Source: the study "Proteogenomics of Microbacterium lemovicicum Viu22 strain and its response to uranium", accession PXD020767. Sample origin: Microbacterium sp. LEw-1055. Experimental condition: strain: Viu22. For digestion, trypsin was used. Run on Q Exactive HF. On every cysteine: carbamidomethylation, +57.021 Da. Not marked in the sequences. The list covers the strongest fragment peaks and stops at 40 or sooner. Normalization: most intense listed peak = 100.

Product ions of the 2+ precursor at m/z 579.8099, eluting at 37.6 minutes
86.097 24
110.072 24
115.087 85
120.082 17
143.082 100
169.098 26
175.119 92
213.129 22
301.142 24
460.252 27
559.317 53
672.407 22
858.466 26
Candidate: AAASGELVAVDR (near certain)
Mods: none | Formula: C48H83N15O18 | Matched intensity: 79% | Bonds covered: 6 of 11 | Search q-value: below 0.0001 | Precursor neutral mass: 1157.605 Da
Assignments:
- 175.119: y1
- 460.252: y4
- 559.317: y5
- 672.407: y6
- 858.466: y8
- 143.082: b2
- 115.087: a2
- 86.097: imm. L/I